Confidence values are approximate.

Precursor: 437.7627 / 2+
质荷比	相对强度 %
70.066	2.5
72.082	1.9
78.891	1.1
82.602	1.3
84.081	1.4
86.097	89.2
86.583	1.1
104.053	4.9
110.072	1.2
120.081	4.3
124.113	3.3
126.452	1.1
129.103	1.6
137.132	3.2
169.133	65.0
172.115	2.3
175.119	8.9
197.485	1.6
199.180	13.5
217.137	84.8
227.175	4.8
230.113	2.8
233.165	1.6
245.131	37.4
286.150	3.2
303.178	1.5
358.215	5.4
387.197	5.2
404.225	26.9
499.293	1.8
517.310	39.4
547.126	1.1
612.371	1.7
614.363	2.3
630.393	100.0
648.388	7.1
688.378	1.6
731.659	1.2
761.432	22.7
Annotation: 175.119 is y1 +R; 303.178 is y2 +Q; 404.225 is y3 +T; 517.310 is y4 +L; 630.393 is y5 +L; 761.432 is y6 +M; 245.131 is b2 +IM; 358.215 is b3 +L; 286.150 is y2-NH3; 387.197 is y3-NH3; 499.293 is y4-H2O; 217.137 is a2; 199.180 is int. LL-CO; 227.175 is int. LL; 230.113 is int. TQ; 86.097 is immonium L/I; 104.053 is immonium M
Candidates, best first:
  IMLLTQR, 99%
Molecular formula: C38H71N11O10S
Theoretical neutral mass: 873.5106 Da
Matched intensity: 81%
Bond coverage: 6 of 6
Protein's organism: Sordaria macrospora
Neutral mass: 873.511 Da
Stretches of unproven order: none

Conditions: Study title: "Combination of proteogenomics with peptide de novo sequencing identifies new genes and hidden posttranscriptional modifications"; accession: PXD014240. Sample origin: Sordaria macrospora. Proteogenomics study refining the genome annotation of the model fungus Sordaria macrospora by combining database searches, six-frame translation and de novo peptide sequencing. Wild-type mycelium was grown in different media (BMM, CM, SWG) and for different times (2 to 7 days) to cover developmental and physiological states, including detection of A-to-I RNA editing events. Experimental condition: strain: R19027 (wild type); genotype: wild type; genome: PRJNA391581; material: mycelium; time: 7 days; medium: BMM liquid medium; method: trypsin digestion, pH 8. Digest: trypsin.